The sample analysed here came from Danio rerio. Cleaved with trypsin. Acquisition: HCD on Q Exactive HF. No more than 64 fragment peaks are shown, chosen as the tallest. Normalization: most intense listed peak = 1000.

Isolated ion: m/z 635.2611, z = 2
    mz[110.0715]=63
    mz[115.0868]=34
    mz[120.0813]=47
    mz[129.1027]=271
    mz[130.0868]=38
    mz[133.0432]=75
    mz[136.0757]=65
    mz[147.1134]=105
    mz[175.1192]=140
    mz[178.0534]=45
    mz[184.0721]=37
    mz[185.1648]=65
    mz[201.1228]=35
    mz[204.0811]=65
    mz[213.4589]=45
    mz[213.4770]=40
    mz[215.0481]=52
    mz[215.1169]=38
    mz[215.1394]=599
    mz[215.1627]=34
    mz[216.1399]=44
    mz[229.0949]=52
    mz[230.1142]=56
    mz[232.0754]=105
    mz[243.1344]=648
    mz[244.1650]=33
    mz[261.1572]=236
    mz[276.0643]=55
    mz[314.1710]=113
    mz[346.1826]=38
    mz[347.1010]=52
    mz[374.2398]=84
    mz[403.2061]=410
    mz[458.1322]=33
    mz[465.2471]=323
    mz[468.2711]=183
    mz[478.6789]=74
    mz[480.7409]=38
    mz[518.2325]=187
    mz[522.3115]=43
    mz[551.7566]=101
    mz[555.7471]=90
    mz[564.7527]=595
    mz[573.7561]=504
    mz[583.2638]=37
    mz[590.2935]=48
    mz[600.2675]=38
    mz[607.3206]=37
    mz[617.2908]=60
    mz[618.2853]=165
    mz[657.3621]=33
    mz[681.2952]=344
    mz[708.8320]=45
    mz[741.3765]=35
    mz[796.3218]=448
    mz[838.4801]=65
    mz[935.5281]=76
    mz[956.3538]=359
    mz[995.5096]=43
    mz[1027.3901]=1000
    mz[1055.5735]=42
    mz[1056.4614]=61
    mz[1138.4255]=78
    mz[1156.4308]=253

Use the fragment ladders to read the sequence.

For the precursor at m/z 635.2611 in charge state 2+, the neutral mass is 1268.508 Da.

y ions, from the C-terminus, starting at water plus a proton (19.018):
y1 175.1192: +156.1014 = R
y3 346.1826: +171.0634 = possibly G + N
y4 403.2061: +57.0235 = G
y5 518.2325: +115.0264 = D
y6 681.2952: +163.0627 = Y
y7 796.3218: +115.0266 = D
y8 956.3538: +160.0320 = C(+57.02)
y9 1027.3901: +71.0363 = A
y10 1156.4308: +129.0407 = E
MH+ exceeds the last y ion by 113.08, corresponding to L/I

b series, read from the N-terminus, starting from a proton (1.007):
b2 243.1344: +242.1271 = possibly E + L/I, or K + N
b3 314.1710: +71.0366 = A

That gives LEAC(+57.02)DYDG{171.0634}R; these steps do not settle the rest. Read L as L or I.

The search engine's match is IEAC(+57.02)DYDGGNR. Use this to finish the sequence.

Gap 171.0634 -> GN (171.064)
The whole peptide comes to 1268.509 Da, against 1268.508 measured.

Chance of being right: 0.99
Matched peaks: 133.0432: imm(C(cam)) | 136.0757: imm(Y) | 175.1192: y1 | 204.0811: AC(+57.02)-CO internal | 215.1394: a2 | 229.0949: GGN internal | 232.0754: AC(+57.02) internal | 243.1344: b2 | 276.0643: C(+57.02)D internal | 314.1710: b3 | 346.1826: y3 | 347.1010: AC(+57.02)D internal | 403.2061: y4 | 478.6789: y8++ | 518.2325: y5 | 681.2952: y6 | 796.3218: y7 | 956.3538: y8 | 1027.3901: y9 | 1138.4255: y10-H2O | 1156.4308: y10